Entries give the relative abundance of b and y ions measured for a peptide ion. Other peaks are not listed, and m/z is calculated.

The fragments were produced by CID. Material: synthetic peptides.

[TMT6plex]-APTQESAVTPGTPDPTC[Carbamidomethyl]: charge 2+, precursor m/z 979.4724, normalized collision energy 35
377.15 / 3 = y3; 589.23 / 11 = y5; 690.28 / 2 = y6; 747.30 / 2 = y7
756.41 / 1 = b5; 843.44 / 2 = b6; 844.35 / 95 = y8; 914.48 / 5 = b7
945.40 / 44 = y9; 1013.55 / 53 = b8; 1044.47 / 2 = y10; 1114.59 / 100 = b9
1115.50 / 38 = y11; 1268.67 / 1 = b11; 1369.72 / 13 = b12; 1581.80 / 2 = b14

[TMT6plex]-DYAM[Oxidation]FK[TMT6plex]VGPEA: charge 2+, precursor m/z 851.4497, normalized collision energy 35
316.15 / 9 = y3; 345.20 / 44 = b1; 373.17 / 6 = y4; 472.24 / 6 = y5
508.26 / 23 = b2; 579.30 / 35 = b3; 615.83 / 74 = b6^2; 665.37 / 100 = b7^2
693.88 / 56 = b8^2; 726.33 / 14 = b4; 742.40 / 9 = b9^2; 806.93 / 94 = b10^2
829.50 / 36 = y6; 873.40 / 9 = b5; 976.57 / 27 = y7; 1123.60 / 9 = y8
1194.64 / 11 = y9; 1230.66 / 14 = b6; 1329.73 / 8 = b7; 1357.70 / 20 = y10
1386.75 / 8 = b8; 1483.80 / 12 = b9

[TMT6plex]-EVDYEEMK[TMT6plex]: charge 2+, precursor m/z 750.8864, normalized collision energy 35
359.21 / 20 = b1; 376.28 / 13 = y1; 458.28 / 11 = b2; 507.32 / 28 = y2
573.31 / 100 = b3; 636.36 / 23 = y3; 736.37 / 10 = b4; 765.40 / 10 = y4
865.41 / 19 = b5; 928.46 / 95 = y5; 994.46 / 22 = b6; 1043.49 / 25 = y6
1125.50 / 10 = b7; 1142.56 / 20 = y7

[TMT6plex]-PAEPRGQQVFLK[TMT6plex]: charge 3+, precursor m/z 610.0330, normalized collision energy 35
376.28 / 6 = y1; 390.73 / 2 = b5^2; 398.26 / 4 = b2; 483.27 / 1 = b7^2
489.36 / 5 = y2; 527.30 / 37 = b3; 547.30 / 2 = b8^2; 596.84 / 3 = b9^2
636.43 / 8 = y3; 651.40 / 100 = y9^2; 670.37 / 4 = b10^2; 726.91 / 4 = b11^2
735.50 / 5 = y4; 751.44 / 3 = y11^2; 837.48 / 21 = b6; 863.56 / 1 = y5
1048.64 / 2 = y7

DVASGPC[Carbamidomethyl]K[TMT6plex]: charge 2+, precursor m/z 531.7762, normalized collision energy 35
215.10 / 12 = b2; 286.14 / 16 = b3; 345.69 / 14 = y4^2; 373.17 / 22 = b4
376.28 / 26 = y1; 389.21 / 100 = y5^2; 424.73 / 98 = y6^2; 430.19 / 22 = b5
474.26 / 6 = y7^2; 633.36 / 67 = y3; 687.28 / 5 = b7; 690.38 / 46 = y4
777.41 / 32 = y5; 848.45 / 5 = y6

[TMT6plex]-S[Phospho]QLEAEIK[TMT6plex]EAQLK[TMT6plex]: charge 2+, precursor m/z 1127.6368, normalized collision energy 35
376.28 / 17 = y1; 397.17 / 1 = b1; 489.36 / 13 = y2; 525.23 / 1 = b2
617.42 / 9 = y3; 638.31 / 6 = b3; 644.42 / 6 = y7^2; 688.46 / 25 = y4
708.94 / 2 = y8^2; 744.46 / 13 = y9^2; 767.35 / 14 = b4; 783.91 / 3 = b9^2
808.98 / 3 = y10^2; 817.50 / 17 = y5; 819.43 / 2 = b10^2; 838.39 / 4 = b5
865.53 / 4 = y11^2; 883.46 / 6 = b11^2; 929.56 / 22 = y12^2; 940.00 / 33 = b12^2
967.43 / 13 = b6; 1080.52 / 100 = b7; 1174.76 / 20 = y6; 1287.84 / 25 = y7
1416.88 / 10 = y8; 1437.78 / 4 = b8; 1487.92 / 31 = y9; 1566.82 / 6 = b9
1616.96 / 11 = y10; 1637.86 / 3 = b10; 1730.05 / 4 = y11; 1765.91 / 4 = b11
1858.10 / 5 = y12; 1879.00 / 4 = b12

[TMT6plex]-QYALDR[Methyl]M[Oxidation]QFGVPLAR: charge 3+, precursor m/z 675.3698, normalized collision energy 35
228.65 / 5 = y4^2; 246.16 / 3 = y2; 358.23 / 13 = b1; 359.24 / 6 = y3
456.29 / 30 = y4; 495.78 / 16 = b6^2; 517.78 / 5 = y9^2; 521.29 / 8 = b2
555.36 / 7 = y5; 569.30 / 10 = b7^2; 592.33 / 17 = b3; 602.83 / 100 = y10^2
612.38 / 37 = y6; 633.33 / 51 = b8^2; 660.35 / 23 = y11^2; 705.41 / 14 = b4
706.86 / 11 = b9^2; 716.89 / 7 = y12^2; 735.37 / 20 = b10^2; 759.45 / 23 = y7
784.91 / 56 = b11^2; 820.44 / 83 = b5; 833.94 / 32 = y14^2; 887.51 / 19 = y8
889.98 / 25 = b13^2; 925.50 / 44 = b14^2; 990.56 / 2 = b6; 1034.55 / 7 = y9
1568.81 / 1 = b11

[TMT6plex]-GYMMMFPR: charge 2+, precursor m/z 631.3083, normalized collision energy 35
272.17 / 14 = y2; 287.19 / 10 = b1; 341.16 / 1 = y5^2; 419.24 / 8 = y3
450.26 / 15 = b2; 550.28 / 12 = y4; 581.30 / 25 = b3; 681.32 / 15 = y5
712.34 / 56 = b4; 812.36 / 23 = y6; 843.38 / 100 = b5; 975.42 / 13 = y7
990.44 / 97 = b6; 1087.50 / 7 = b7

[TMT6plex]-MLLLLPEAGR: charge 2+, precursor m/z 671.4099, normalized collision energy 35
303.18 / 37 = y3; 361.21 / 40 = b1; 432.22 / 2 = y4; 474.29 / 51 = b2
529.27 / 44 = y5; 587.38 / 68 = b3; 642.36 / 38 = y6; 700.46 / 88 = b4
755.44 / 59 = y7; 813.55 / 100 = b5; 868.53 / 61 = y8; 981.61 / 64 = y9
1039.64 / 31 = b7; 1110.68 / 4 = b8; 1167.70 / 4 = b9

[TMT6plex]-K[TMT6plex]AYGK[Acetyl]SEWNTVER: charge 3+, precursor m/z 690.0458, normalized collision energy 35
294.22 / 8 = b1^2; 304.16 / 4 = y2; 329.74 / 14 = b2^2; 402.70 / 1 = y6^2
403.23 / 5 = y3; 411.27 / 24 = b3^2; 439.78 / 11 = b4^2; 504.28 / 10 = y4
510.74 / 28 = y8^2; 524.83 / 55 = b5^2; 568.35 / 41 = b6^2; 587.43 / 9 = b1
618.32 / 35 = y5; 624.30 / 15 = y10^2; 632.87 / 100 = b7^2; 658.47 / 8 = b2
725.91 / 31 = b8^2; 782.93 / 66 = b9^2; 804.40 / 47 = y6; 821.53 / 6 = b3
833.45 / 43 = b10^2; 878.55 / 7 = b4; 882.99 / 18 = b11^2; 933.44 / 19 = y7
947.51 / 72 = b12^2; 1020.47 / 36 = y8; 1048.66 / 5 = b5; 1135.69 / 2 = b6
1190.58 / 4 = y9; 1247.60 / 17 = y10; 1264.73 / 4 = b7; 1410.66 / 6 = y11
1481.70 / 6 = y12

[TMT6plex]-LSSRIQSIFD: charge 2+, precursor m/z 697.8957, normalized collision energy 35
281.11 / 6 = y2; 343.25 / 7 = b1; 393.76 / 2 = b5^2; 394.20 / 2 = y3
430.29 / 4 = b2; 457.78 / 6 = b6^2; 483.26 / 5 = y8^2; 501.30 / 25 = b7^2
517.32 / 2 = b3; 526.77 / 2 = y9^2; 557.84 / 38 = b8^2; 609.29 / 5 = y5
631.38 / 100 = b9^2; 673.42 / 7 = b4; 722.37 / 1 = y6; 786.50 / 3 = b5
878.47 / 2 = y7; 914.56 / 4 = b6; 965.51 / 4 = y8; 1001.59 / 4 = b7
1052.54 / 16 = y9; 1114.68 / 8 = b8

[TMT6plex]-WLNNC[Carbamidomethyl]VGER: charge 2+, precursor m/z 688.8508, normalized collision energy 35
230.63 / 43 = y4^2; 304.16 / 2 = y2; 361.18 / 9 = y3; 416.25 / 60 = b1
460.25 / 10 = y4; 529.33 / 39 = b2; 620.28 / 13 = y5; 643.38 / 88 = b3
734.33 / 19 = y6; 757.42 / 26 = b4; 848.37 / 59 = y7; 917.45 / 43 = b5
961.45 / 100 = y8; 1016.52 / 43 = b6; 1073.54 / 15 = b7; 1202.58 / 61 = b8

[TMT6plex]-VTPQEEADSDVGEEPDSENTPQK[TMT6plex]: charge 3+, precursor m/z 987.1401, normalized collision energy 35
301.20 / 2 = y3^2; 329.24 / 5 = b1; 376.28 / 14 = y1; 430.29 / 9 = b2
473.26 / 5 = y6^2; 504.33 / 4 = y2; 516.78 / 2 = y7^2; 527.34 / 2 = b3
574.29 / 2 = y8^2; 601.39 / 100 = y3; 622.82 / 54 = y9^2; 655.40 / 6 = b4
702.43 / 14 = y4; 751.86 / 1 = y11^2; 780.37 / 21 = y12^2; 784.44 / 11 = b5
816.48 / 18 = y5; 829.91 / 1 = y13^2; 887.42 / 4 = y14^2; 913.48 / 18 = b6
930.94 / 6 = y15^2; 945.52 / 24 = y6; 1023.97 / 1 = y17^2; 1032.55 / 5 = y7
1088.49 / 3 = y18^2; 1099.55 / 11 = b8; 1147.58 / 2 = y8; 1153.01 / 3 = y19^2
1186.58 / 17 = b9; 1244.63 / 47 = y9; 1265.57 / 2 = y21^2; 1301.61 / 15 = b10
1316.09 / 4 = y22^2; 1373.67 / 8 = y10; 1400.67 / 36 = b11; 1457.70 / 5 = b12
1502.72 / 2 = y11; 1559.74 / 6 = y12; 1586.74 / 17 = b13; 1715.78 / 31 = b14
1927.86 / 2 = b16

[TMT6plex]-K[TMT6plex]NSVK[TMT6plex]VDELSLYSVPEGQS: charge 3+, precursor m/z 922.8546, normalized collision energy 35
517.23 / 46 = y5; 616.29 / 3 = y6; 672.45 / 1 = b6^2; 729.97 / 16 = b7^2
794.49 / 6 = b8^2; 851.03 / 17 = b9^2; 866.39 / 3 = y8; 894.55 / 7 = b10^2
951.09 / 9 = b11^2; 1032.62 / 22 = b12^2; 1033.55 / 30 = y17^2; 1076.14 / 20 = b13^2
1125.67 / 100 = b14^2; 1238.72 / 7 = b16^2; 1267.23 / 6 = b17^2